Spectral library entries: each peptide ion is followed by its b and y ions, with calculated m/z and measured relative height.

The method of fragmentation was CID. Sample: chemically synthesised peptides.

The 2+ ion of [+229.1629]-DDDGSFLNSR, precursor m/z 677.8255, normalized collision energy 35
262.1510 1.0 y2
345.1971 12.0 b1
362.1928 1.0 y6++
376.1939 12.0 y3
460.2241 33.0 b2
489.2780 4.0 y4
505.7305 5.0 y9++
575.2510 89.0 b3
632.2725 7.0 b4
636.3464 5.0 y5
719.3045 8.0 b5
723.3784 3.0 y6
780.3999 100.0 y7
866.3729 18.0 b6
895.4268 29.0 y8
979.4570 19.0 b7
1010.4537 12.0 y9
1093.4999 7.0 b8
1180.5320 9.0 b9

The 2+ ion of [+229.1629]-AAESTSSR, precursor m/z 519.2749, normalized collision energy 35
175.1190 10.0 y1
262.1510 3.0 y2
301.2073 11.0 b1
349.1830 2.0 y3
372.2444 21.0 b2
450.2307 5.0 y4
501.2870 100.0 b3
537.2627 46.0 y5
588.3190 6.0 b4
666.3053 8.0 y6
689.3668 13.0 b5
737.3424 15.0 y7
776.3987 22.0 b6
863.4308 18.0 b7

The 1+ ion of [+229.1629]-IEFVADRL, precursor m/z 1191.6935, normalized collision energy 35
343.2543 2.0 b1
472.2969 11.0 b2
573.3355 2.0 y5
619.3653 17.0 b3
718.4337 22.0 b4
720.4039 36.0 y6
789.4708 13.0 b5
849.4465 3.0 y7
904.4977 100.0 b6
1060.5989 36.0 b7

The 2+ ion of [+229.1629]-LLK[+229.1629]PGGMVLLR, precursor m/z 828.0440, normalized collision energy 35
316.2016 2.0 y5++
343.2543 16.0 b1
344.7124 4.0 y6++
401.2871 3.0 y3
421.7495 1.0 y8++
456.3383 16.0 b2
484.3389 3.0 b5++
500.3555 3.0 y4
512.8496 6.0 b6++
578.3698 14.0 b7++
600.3784 13.0 y9++
627.9041 29.0 b8++
631.3960 2.0 y5
656.9205 16.0 y10++
684.4461 51.0 b9++
688.4174 10.0 y6
740.9881 36.0 b10++
745.4389 15.0 y7
813.5963 80.0 b3
842.4917 100.0 y8
910.6490 6.0 b4
967.6705 5.0 b5
1024.6919 5.0 b6
1155.7324 6.0 b7
1199.7495 30.0 y9
1254.8008 3.0 b8
1312.8336 23.0 y10
1367.8849 6.0 b9
1480.9690 18.0 b10

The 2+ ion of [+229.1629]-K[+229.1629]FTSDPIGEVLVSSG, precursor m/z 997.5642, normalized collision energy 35
587.4281 3.0 b1
624.3737 4.0 b7++
652.8843 3.0 b8++
717.4056 51.0 b9++
734.4965 1.0 b2
766.9399 92.0 b10++
823.4819 100.0 b11++
835.5442 1.0 b3
873.0161 37.0 b12++
916.5321 10.0 b13++
922.5762 3.0 b4
957.5251 7.0 y10
1037.6031 46.0 b5
1247.7400 7.0 b7
1304.7615 1.0 b8
1433.8041 4.0 b9
1532.8724 4.0 b10
1645.9565 2.0 b11

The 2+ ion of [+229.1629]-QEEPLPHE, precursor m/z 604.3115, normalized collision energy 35
285.1194 8.0 y2
358.2288 2.0 b1
382.1721 49.0 y3
487.2714 8.0 b2
530.7849 44.0 b7++
592.3090 12.0 y5
616.3140 22.0 b3
713.3668 3.0 b4
721.3515 1.0 y6
826.4508 100.0 b5
923.5035 3.0 b6

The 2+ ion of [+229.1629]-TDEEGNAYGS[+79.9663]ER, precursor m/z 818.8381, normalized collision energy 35
304.1616 9.0 y2
331.2179 2.0 b1
446.2448 18.0 b2
528.1814 3.0 y4
531.6981 1.0 y9++
575.2874 8.0 b3
653.7328 2.0 y11++
691.2447 6.0 y5
704.3300 13.0 b4
761.3515 100.0 b5
762.2818 17.0 y6
875.3944 5.0 b6
876.3248 2.0 y7
933.3462 6.0 y8
946.4315 6.0 b7
1109.4949 7.0 b8
1166.5164 2.0 b9
1191.4314 2.0 y10
1333.5146 6.0 b10
1462.5573 2.0 b11

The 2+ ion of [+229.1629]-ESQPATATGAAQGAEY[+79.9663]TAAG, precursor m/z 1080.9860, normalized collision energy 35
359.2128 3.6 b1
446.2448 10.7 b2
562.1909 5.4 y5
574.3034 100.0 b3
671.3562 5.4 b4
691.2335 8.9 y6
742.3933 51.8 b5
762.2706 5.4 y7
819.2921 33.9 y8
843.4410 42.9 b6
914.4781 78.6 b7
947.3506 91.0 y9
1015.5258 62.5 b8
1018.3878 91.0 y10
1072.5472 21.4 b9
1143.5844 58.9 b10
1146.4463 37.5 y12
1214.6215 48.2 b11
1247.4940 19.6 y13
1318.5311 16.1 y14
1342.6801 53.6 b12
1399.7015 19.6 b13
1419.5787 14.3 y15
1470.7386 39.3 b14
1587.6687 41.1 y17
1599.7812 19.6 b15
1802.7593 3.6 y19
1842.8109 7.1 b16

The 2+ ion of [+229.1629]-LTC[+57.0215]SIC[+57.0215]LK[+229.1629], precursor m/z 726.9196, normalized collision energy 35
343.2543 49.0 b1
376.2757 66.0 y1
444.3019 24.0 b2
489.3598 35.0 y2
555.7961 1.0 y7++
604.3326 22.0 b3
649.3904 77.0 y3
691.3646 39.0 b4
762.4745 26.0 y4
804.4487 31.0 b5
849.5065 44.0 y5
964.4794 31.0 b6
1009.5372 46.0 y6
1077.5634 37.0 b7
1110.5848 100.0 y7

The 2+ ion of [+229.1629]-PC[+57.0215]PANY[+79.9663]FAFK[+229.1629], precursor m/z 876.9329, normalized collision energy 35
376.2757 56.0 y1
487.2536 74.0 b2
492.7433 1.0 y5++
523.3442 24.0 y2
584.3064 4.0 b3
585.2833 2.0 y7++
594.3813 12.0 y3
633.8097 3.0 y8++
655.3435 21.0 b4
713.8250 2.0 y9++
741.4497 19.0 y4
769.3864 20.0 b5
984.4793 14.0 y5
1012.4161 14.0 b6
1098.5222 22.0 y6
1159.4845 11.0 b7
1169.5593 11.0 y7
1230.5216 25.0 b8
1266.6122 100.0 y8
1377.5901 41.0 b9
1426.6428 6.0 y9

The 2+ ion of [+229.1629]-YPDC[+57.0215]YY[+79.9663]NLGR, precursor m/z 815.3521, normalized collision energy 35
345.2245 12.0 y3
393.2336 52.0 b1
433.1838 4.0 y6++
459.2674 4.0 y4
490.2863 8.0 b2
513.1992 1.0 y7++
570.7126 4.0 y8++
605.3132 85.0 b3
619.2390 13.0 y9++
702.2971 13.0 y5
865.3604 8.0 y6
928.4072 10.0 b5
1025.3910 43.0 y7
1140.4180 13.0 y8
1171.4369 7.0 b6
1237.4707 100.0 y9
1285.4799 15.0 b7
1398.5638 9.0 b8
1455.5853 11.0 b9

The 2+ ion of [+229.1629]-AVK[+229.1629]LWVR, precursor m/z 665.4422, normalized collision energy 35
274.1874 4.0 y2
301.2073 18.0 b1
400.2757 11.0 b2
435.8125 31.0 b4++
460.2667 11.0 y3
465.8080 4.0 y5++
515.3422 21.0 y6++
528.8521 92.0 b5++
573.3508 19.0 y4
578.3864 100.0 b6++
757.5336 22.0 b3
870.6177 19.0 b4
930.6086 23.0 y5
1029.6770 23.0 y6
1056.6970 24.0 b5
1155.7654 55.0 b6